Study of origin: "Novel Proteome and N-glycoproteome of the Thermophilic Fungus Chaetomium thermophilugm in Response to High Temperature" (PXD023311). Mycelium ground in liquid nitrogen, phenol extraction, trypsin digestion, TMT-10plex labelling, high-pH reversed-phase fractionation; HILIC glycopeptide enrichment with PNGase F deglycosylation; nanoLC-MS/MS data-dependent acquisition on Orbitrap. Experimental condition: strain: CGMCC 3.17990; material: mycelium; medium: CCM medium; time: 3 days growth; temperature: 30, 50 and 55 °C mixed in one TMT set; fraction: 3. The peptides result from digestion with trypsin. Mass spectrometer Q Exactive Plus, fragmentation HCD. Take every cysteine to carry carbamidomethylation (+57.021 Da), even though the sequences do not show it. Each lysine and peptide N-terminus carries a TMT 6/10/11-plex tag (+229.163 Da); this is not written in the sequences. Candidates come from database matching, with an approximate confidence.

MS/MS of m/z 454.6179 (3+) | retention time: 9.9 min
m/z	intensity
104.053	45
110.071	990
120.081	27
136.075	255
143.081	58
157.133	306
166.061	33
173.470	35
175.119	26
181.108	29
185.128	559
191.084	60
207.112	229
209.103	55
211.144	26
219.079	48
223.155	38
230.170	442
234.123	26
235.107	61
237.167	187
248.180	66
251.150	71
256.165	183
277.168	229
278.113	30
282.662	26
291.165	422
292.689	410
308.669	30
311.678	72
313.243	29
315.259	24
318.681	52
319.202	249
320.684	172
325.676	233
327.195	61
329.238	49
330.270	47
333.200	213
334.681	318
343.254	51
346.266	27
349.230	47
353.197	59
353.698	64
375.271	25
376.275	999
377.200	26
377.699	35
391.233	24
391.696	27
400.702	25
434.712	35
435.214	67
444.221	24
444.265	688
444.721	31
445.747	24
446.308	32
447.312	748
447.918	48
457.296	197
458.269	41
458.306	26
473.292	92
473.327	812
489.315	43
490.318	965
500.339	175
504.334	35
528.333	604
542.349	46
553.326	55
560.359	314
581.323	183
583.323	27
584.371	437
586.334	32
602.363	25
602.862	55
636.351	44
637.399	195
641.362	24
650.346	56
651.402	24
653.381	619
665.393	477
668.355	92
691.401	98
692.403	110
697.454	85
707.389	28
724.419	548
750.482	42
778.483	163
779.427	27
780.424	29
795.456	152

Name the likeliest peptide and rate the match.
{"INAHLHAK": 0.99}

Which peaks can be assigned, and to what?
110.071 → immonium H
230.170 → whole tag
292.689 → y3 2+
315.259 → a1
333.200 → b4 2+
343.254 → b1
349.230 → y4 2+
376.275 → y1
447.312 → y2
457.296 → b2
458.269 → b6 2+
500.339 → a3
528.333 → b3
584.371 → y3
637.399 → a4
665.393 → b4
697.454 → y4
750.482 → a5
778.483 → b5
Likely interfering peptide: VDHSMSPK (3+), giving b2 444.265, y2 473.327, y3 560.359, b3 581.323, b4 668.355, y4 691.401